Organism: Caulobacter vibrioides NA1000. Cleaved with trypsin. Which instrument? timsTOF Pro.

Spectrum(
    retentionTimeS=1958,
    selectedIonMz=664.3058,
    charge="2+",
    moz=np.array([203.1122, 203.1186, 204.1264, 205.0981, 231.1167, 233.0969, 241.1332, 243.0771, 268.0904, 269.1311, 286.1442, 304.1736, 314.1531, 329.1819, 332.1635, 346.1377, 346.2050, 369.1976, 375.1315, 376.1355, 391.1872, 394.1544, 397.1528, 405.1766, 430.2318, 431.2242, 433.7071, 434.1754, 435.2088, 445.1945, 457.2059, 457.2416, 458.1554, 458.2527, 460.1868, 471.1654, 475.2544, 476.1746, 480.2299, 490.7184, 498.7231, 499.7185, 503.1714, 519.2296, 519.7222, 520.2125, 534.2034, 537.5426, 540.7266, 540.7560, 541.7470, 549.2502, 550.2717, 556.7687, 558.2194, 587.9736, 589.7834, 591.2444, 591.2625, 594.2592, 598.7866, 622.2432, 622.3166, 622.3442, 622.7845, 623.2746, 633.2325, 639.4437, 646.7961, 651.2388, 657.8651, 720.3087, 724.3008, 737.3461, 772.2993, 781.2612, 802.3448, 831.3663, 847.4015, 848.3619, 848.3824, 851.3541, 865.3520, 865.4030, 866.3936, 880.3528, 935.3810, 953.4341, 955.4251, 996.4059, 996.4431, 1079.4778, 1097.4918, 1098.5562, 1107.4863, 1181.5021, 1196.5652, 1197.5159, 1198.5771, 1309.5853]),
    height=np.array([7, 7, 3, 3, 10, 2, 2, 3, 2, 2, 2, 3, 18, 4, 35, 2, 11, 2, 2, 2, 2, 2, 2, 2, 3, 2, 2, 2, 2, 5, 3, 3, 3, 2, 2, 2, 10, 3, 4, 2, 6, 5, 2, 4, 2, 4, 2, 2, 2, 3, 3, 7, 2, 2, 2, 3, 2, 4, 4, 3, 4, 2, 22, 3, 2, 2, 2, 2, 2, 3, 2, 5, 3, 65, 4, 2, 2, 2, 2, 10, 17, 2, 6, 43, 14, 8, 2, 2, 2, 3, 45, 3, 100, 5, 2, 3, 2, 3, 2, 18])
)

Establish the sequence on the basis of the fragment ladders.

Neutral precursor mass: 1326.597 Da, from m/z 664.3058 at charge 2+.

Series: y; read from: C-terminus; start: water plus a proton (19.018):
y? 346.2050: +327.1872 = an open gap
y? 475.2544: +129.0494 = E
y? 622.3166: +147.0622 = F
y? 737.3461: +115.0295 = D
y? 865.4030: +128.0569 = Q
y? 996.4431: +131.0401 = M
y? 1097.4918: +101.0487 = T
y? 1196.5652: +99.0734 = V
The gap from the last y ion to the whole peptide (MH+) is 131.04, which corresponds to M

b ions in order from the N-terminus, measured from a proton (1.007):
b2 231.1167: +230.1094 = possibly E + T, or M + V (order not shown)
b3 332.1635: +101.0468 = T
b5 591.2625: +259.0990 = possibly C(+57.02) + V, or M + Q (order not shown)
b? 1181.5021: +590.2396 = an open gap
MH+ - H2O - last b ion: 128.09 = K

Across the two ladders, b 1181.5021 to the complement of y 346.2050: 199.10 = possibly A + Q (order not shown)

Sequence with mass gaps: MVTMQDFE{199.10}K.

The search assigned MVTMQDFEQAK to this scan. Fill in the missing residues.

199.10 = QA (calculated 199.096)
Calculated mass 1326.595 Da; observed 1326.597 Da.

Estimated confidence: 99%
Peaks accounted for:
203.12,a2
231.12,b2
233.10,internal TM
304.17,a3
314.15,b3-H2O
329.18,y3-NH3
332.16,b3
346.21,y3
375.13,internal MQD
405.18,internal FEQ
445.19,b4-H2O
457.24,y4-H2O
475.25,y4
498.72,y8^2
540.73,y9-NH3^2
549.25,y9^2
589.78,y10-H2O^2
591.26,b5
598.79,y10^2
622.32,y5
720.31,y6-NH3
737.35,y6
847.40,y7-H2O
848.38,y7-NH3
865.40,y7
996.44,y8
1079.48,y9-H2O
1097.49,y9
1181.50,b10
1196.57,y10